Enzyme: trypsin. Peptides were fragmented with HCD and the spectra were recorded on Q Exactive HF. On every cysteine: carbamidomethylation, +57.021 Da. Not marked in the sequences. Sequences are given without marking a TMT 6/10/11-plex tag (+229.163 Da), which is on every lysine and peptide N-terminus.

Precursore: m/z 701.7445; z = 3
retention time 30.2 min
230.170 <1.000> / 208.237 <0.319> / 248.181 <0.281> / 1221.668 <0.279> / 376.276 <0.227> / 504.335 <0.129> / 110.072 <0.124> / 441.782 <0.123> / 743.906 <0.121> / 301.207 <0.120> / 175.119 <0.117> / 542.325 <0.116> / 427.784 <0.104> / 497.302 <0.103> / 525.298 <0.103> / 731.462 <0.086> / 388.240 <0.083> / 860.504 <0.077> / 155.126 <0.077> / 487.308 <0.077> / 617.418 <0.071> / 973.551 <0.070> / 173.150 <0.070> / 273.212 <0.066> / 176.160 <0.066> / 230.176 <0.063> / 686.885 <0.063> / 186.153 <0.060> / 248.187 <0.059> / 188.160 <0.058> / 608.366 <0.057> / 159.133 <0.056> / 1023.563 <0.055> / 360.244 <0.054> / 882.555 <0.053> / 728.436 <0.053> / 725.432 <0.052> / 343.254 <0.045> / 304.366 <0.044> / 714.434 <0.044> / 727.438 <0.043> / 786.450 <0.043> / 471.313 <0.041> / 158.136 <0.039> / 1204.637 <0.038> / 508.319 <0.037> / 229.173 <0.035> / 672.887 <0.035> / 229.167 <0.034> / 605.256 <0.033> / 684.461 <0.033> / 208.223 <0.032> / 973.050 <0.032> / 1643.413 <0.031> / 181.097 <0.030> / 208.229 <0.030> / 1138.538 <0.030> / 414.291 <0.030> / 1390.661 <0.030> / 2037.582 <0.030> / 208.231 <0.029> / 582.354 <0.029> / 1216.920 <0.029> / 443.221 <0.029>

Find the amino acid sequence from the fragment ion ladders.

In neutral form, the 3+ precursor at m/z 701.7445 has a mass of 2102.212 Da.

We read the y series from the C-terminus, starting from water plus a proton (19.018):
y1 376.276: +357.258 = K(+229.16)
y2 504.335: +128.059 = Q
y3 617.418: +113.083 = L/I
y4 731.462: +114.044 = N
y5 860.504: +129.042 = E
y6 1023.563: +163.059 = Y
y8 1221.668: +198.105 = possibly P + T (order not shown)
Interval from the last y ion to the full peptide (MH+): 881.55 = a gap, not read here

Take a proton (1.007) as the start and read the b series from the N-terminus:
b1 301.207: +300.200 = A with the terminal +229.16
b2 388.240: +87.033 = S
b3 525.298: +137.058 = H
b4 882.555: +357.257 = K(+229.16)

Reading, N- to C-terminus: ASHK<198.105>YENLQK (unresolved stretches are given as masses). L stands for leucine or isoleucine, which have the same mass.

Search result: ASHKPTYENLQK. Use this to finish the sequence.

198.105: PT, 198.100 by calculation
Peptide mass: 2102.209 Da (calculated).

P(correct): 99%
Peak annotations: cleaved tag = 230.170, y8 = 1221.668, y1 = 376.276, y2 = 504.335, H immonium = 110.072, b4++ = 441.782, b9++ = 743.906, b1 = 301.207, a3 = 497.302, b3 = 525.298, y4 = 731.462, b2 = 388.240, y5 = 860.504, y2-NH3 = 487.308, y3 = 617.418, a1 = 273.212, b8++ = 686.885, y6 = 1023.563, a2 = 360.244, b4 = 882.555, y4-NH3 = 714.434, y8-NH3 = 1204.637, int(PTYEN) = 605.256, int(SHK) = 582.354